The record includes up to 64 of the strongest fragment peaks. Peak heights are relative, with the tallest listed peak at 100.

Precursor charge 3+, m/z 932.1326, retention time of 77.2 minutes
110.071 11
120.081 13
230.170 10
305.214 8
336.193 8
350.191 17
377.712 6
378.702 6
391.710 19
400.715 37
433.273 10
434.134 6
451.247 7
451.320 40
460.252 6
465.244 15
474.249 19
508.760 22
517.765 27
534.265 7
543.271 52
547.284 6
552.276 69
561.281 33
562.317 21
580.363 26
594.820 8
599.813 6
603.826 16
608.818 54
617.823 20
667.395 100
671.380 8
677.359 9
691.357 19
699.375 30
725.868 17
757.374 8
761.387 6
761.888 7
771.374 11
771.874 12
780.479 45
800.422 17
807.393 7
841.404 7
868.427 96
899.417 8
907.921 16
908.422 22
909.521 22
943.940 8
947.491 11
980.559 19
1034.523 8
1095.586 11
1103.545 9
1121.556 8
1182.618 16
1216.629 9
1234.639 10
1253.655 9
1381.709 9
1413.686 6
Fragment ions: y1 (451.320), y2 (580.363), y3 (667.395), y4 (780.479), y5 (909.521), y6 (980.559), y7 (1095.586), y8 (1182.618), y9 (1253.655), y10 (1413.686), b1 (433.273), b2 (562.317), b3 (699.375), b3 2+ (350.191), b4 (800.422), b4 2+ (400.715), b5 (947.491), b5 2+ (474.249), b6 (1034.523), b6 2+ (517.765), b7 (1121.556), b7 2+ (561.281), b8 (1234.639), b8 2+ (617.823), b9 (1381.709), b9 2+ (691.357), b10 2+ (771.374), b13 2+ (907.921), y11-H2O 2+ (771.874), b4-H2O 2+ (391.710), b5-H2O 2+ (465.244), b6-H2O 2+ (508.760), b7-H2O (1103.545), b7-H2O 2+ (552.276), b8-H2O (1216.629), b8-H2O 2+ (608.818), b12-H2O 2+ (841.404), a3 (671.380), internal-C(+57.02)ASD (434.134), imm. H (110.071), imm. F (120.081), intact tag (305.214), b13 2+ M+1 (908.422)
Suggested sequence: (+304.21)-QEHTFSSLFC(+57.02)ASDAEISEK(+304.21)
Certainty: confident
PTMs: a TMTpro tag on the N-terminus, carbamidomethylation on C10 and a TMTpro tag on K19 | Molecular formula: C109[13C]14H190N26[15N]4O41S | Theoretical neutral mass: 2793.3777 Da | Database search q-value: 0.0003 | Protein: Murinoglobulin-1 (Mug1, P28665) | Location: 914-932 | Observed mass: 2793.376 Da

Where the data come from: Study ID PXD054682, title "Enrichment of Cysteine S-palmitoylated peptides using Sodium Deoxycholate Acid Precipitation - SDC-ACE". The study's record names Acyrthosiphon pisum and Mus musculus. Conditions of this sample: material: tissue membrane protein fraction (pooled TMT mix of six tissues); tmt channels: kidney, heart, brain, liver, brown adipose tissue, white adipose tissue (2 replicates each), tissue mixture; extract: SDC-ACE enriched de-palmitoylated peptides; method: TMTpro labelling, high pH RP fractionation, Orbitrap Exploris 480, HCD; fraction: high pH fraction 05. The protease used was trypsin. Fragmentation mode: HCD.